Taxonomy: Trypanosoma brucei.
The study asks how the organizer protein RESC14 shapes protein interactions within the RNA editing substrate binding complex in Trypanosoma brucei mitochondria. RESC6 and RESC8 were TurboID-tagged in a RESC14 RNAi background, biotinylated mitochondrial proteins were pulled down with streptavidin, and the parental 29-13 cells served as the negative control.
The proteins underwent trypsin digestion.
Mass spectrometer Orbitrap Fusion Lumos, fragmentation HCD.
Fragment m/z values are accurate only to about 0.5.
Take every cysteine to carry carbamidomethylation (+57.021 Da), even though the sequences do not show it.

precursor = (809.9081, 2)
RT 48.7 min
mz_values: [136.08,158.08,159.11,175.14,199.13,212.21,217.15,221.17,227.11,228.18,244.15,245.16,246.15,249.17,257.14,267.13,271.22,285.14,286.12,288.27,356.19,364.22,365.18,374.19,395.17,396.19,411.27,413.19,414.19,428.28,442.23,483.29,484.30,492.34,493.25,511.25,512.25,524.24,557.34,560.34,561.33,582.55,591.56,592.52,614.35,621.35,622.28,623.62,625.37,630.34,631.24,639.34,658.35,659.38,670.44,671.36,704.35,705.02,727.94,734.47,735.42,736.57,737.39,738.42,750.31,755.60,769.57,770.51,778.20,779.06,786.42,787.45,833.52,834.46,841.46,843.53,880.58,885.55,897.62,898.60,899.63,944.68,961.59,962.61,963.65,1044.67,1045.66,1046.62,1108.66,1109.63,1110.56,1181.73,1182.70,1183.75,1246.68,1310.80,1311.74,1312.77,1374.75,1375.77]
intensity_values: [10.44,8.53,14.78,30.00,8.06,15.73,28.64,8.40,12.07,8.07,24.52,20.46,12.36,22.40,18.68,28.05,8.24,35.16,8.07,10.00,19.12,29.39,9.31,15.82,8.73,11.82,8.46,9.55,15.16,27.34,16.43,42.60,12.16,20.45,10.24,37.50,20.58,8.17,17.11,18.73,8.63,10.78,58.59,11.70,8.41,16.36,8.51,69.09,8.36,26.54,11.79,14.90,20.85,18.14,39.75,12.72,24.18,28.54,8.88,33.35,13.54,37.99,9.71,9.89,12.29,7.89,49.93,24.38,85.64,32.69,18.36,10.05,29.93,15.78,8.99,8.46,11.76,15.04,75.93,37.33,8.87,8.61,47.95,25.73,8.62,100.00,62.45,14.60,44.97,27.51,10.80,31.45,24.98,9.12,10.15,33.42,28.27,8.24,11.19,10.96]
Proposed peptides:
* FPEHFQVIEGM[Oxidation]IR - 99%
Modifications: oxidation on M11
Formula: C74H111N19O20S
Monoisotopic mass: 1617.7973 Da
Precursor error: +2.7 ppm
Backbone bonds with an ion: 11 of 12
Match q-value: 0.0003
Species: Trypanosoma brucei
Stretches of unproven order: G10-M11
Annotation:
mz,ion
175.14,y1
217.15,a2
227.11,b2-H2O
245.16,b2
271.22,y2-NH3
288.27,y2
356.19,b3-H2O
374.19,b3
483.29,a4
492.34,y4
511.25,b4
621.35,y5
622.28,y5 13C
623.62,y10^2
630.34,a5
658.35,b5
734.47,y6
735.42,y6 13C
736.57,y12^2
786.42,b6
787.45,b6 13C
833.52,y7
834.46,y7 13C
885.55,b7
961.59,y8
962.61,y8 13C
1108.66,y9
1374.75,y11
1375.77,y11 13C